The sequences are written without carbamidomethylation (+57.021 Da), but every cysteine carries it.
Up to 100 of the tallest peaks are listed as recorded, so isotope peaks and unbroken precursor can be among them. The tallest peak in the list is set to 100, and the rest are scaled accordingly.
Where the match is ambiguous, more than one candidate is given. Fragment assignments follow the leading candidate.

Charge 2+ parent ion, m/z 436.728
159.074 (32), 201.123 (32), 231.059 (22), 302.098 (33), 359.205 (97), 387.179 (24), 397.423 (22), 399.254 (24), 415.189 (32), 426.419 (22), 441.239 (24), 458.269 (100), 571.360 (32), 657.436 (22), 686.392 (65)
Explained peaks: 359.205 [y3], 458.269 [y4], 571.360 [y5], 686.392 [y6], 302.098 [b3], 415.189 [b4], 441.239 [y4-NH3], 159.074 [a2]
Peptide: ADDIVPSR - almost certain
PTMs: none
Theoretical neutral mass: 871.4399 Da
Cleavages seen: 4 of 7
Protein's organism: Escherichia coli
Specificity: one end was not made by the enzyme
Stretches of unproven order: A1-D2, P6-R8

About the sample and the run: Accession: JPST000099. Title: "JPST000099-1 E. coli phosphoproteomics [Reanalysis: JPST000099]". Taxon: Escherichia coli. Sample details: extract: phosphopeptide enrichment. The peptides come from proteins digested with trypsin. Mass spectrometer used: TripleTOF 5600.